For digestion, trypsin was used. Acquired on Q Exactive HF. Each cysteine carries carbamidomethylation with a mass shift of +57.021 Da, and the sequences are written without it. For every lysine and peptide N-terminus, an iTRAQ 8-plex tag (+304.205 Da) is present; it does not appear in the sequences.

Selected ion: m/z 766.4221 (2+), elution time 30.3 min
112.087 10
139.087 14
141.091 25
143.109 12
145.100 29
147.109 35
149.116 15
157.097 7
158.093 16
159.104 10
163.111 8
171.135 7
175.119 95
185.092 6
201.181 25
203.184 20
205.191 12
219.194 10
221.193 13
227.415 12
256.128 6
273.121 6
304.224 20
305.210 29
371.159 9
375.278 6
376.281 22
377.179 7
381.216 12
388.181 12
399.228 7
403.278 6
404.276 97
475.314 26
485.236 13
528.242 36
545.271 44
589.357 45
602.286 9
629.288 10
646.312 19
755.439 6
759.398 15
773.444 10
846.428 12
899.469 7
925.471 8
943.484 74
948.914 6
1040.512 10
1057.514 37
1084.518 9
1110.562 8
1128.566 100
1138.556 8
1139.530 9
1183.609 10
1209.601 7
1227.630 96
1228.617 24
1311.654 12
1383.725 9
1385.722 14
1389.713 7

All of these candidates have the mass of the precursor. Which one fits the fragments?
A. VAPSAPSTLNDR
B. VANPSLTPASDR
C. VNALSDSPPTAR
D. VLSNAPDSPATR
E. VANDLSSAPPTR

VANPSLTPASDR, option B.

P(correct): 99%
Fragment assignments: 112.087 (imm(R-NH3)); 157.097 (internal-PS-CO); 158.093 (y1-NH3); 175.119 (y1); 185.092 (internal-PS); 256.128 (internal-PAS); 273.121 (y2-NH3); 305.210 (cleaved tag); 376.281 (a1); 377.179 (y3); 404.276 (b1); 475.314 (b2); 528.242 (y5-NH3); 545.271 (y5); 589.357 (b3); 629.288 (y6-NH3); 646.312 (y6); 755.439 (b5-H2O); 759.398 (y7); 773.444 (b5); 846.428 (y8); 925.471 (y9-H2O); 943.484 (y9); 1040.512 (y10-NH3); 1057.514 (y10); 1110.562 (y11-H2O); 1128.566 (y11)